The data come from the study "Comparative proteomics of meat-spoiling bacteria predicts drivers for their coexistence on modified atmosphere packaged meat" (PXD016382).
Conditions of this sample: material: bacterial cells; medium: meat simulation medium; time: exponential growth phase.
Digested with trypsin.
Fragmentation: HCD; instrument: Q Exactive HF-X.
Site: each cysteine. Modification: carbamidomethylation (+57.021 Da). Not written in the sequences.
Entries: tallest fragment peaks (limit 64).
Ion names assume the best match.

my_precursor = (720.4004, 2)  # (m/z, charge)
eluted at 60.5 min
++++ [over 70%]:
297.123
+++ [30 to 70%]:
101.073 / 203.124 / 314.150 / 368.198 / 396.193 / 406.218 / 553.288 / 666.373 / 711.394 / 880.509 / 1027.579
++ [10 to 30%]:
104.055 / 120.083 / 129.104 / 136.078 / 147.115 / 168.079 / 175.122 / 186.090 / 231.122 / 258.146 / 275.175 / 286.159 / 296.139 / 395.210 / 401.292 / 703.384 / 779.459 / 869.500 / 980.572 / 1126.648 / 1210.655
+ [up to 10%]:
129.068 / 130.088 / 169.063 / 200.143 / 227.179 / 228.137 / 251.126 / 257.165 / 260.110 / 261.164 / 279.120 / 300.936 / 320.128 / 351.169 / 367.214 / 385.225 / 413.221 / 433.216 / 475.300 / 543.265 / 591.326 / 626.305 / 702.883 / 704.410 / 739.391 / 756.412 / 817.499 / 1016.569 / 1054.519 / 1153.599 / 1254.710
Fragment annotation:
- y1 +K, 147.115
- y2 +Q, 275.175
- y3 +M, 406.218
- y4 +F, 553.288
- y5 +L, 666.373
- y6 +I, 779.459
- y7 +T, 880.509
- y8 +F, 1027.579
- y9 +V, 1126.648
- y10 +Q, 1254.710
- b2 +QG, 186.090
- b3 +Q, 314.150
- b4 +V, 413.221
- y1-H2O, 129.104
- y1-NH3, 130.088
- y2-H2O, 257.165
- y2-NH3, 258.146
- b2-H2O, 168.079
- b2-NH3, 169.063
- b3-H2O, 296.139
- b3-NH3, 297.123
- b4-H2O, 395.210
- b4-NH3, 396.193
- b5-NH3, 543.265
- b7-H2O, 756.412
- b8-H2O, 869.500
- b9-H2O, 1016.569
- a1, 101.073
- a4, 385.225
- precursor-H2O(2+), 711.394
- int(QV-CO), 200.143
- int(IL), 227.179
- int(QV), 228.137
- int(FM-CO), 251.126
- int(MQ), 260.110
- int(LF), 261.164
- int(FM), 279.120
- int(FTIL), 475.300
- imm. M, 104.055
- imm. F, 120.083
Interpretation: QGQVFTILFMQK [confident, 99%]
Molecular formula: C67H106N16O17S | Monoisotopic mass: 1438.7643 Da | Mass error: +15.3 ppm | Protein: ABC transporter ATP-binding protein (BTBSAS_40018, A0A1D2K9G5) | Residues: 243-254 | Neutral mass: 1438.786 Da | Residues whose order the peaks leave open: Q1-G2
Probable co-eluting peptide: MVTEYLLMEAIK, 2+, precursor 720.89. Ions: b2 231.122, y5 591.326, y6 704.410, y7 817.499, y10 1210.655